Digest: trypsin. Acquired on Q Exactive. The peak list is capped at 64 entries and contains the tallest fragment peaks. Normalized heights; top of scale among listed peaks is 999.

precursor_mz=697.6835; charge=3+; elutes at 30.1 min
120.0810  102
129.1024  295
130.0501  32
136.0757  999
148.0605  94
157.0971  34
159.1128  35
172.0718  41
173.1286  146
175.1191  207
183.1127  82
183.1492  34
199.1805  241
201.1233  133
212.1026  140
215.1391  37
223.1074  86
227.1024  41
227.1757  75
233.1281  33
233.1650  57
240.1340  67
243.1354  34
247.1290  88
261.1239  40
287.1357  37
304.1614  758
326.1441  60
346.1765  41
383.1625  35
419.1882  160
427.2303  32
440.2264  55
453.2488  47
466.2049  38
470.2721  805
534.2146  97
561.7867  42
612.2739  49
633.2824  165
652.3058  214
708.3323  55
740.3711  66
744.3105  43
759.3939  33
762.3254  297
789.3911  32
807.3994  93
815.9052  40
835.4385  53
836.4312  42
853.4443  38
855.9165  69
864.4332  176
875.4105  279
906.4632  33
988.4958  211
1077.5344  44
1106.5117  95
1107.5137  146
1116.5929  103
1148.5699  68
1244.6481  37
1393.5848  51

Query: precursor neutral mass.
M = (m/z − 1.00728) × 3 = 2090.029 Da.

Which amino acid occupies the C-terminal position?
R (arginine).

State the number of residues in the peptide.
18 residues in total.

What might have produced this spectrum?
ISYPNNGTQKLIEVDDER
Chance of being right: 99%

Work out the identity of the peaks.
175.1191 = y1+; 304.1614 = y2+; 419.1882 = y3+; 534.2146 = y4+; 633.2824 = y5+; 762.3254 = y6+; 875.4105 = y7+; 988.4958 = y8+; 1116.5929 = y9+; 1244.6481 = y10+; 815.9052 = y14++; 864.4332 = y15++; 201.1233 = b2+; 287.1357 = y2-NH3+; 744.3105 = y6-H2O+; 807.3994 = y14-NH3++; 855.9165 = y15-NH3++; 183.1127 = b2-H2O+; 346.1765 = b3-H2O+; 173.1286 = a2+; 172.0718 = internal NG; 199.1805 = internal LI-CO; 212.1026 = internal PN; 215.1391 = internal IE-CO; 227.1757 = internal LI; 233.1281 = internal YP-CO; 243.1354 = internal IE; 261.1239 = internal YP; 326.1441 = internal PNN; 612.2739 = internal PNNGTQ; 136.0757 = imm Y

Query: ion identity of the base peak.
The ion imm Y gives the peak at m/z 136.0757; it corresponds to the immonium ion of tyrosine.

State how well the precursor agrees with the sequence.
Calc. m/z 697.6833, error +0.3 ppm.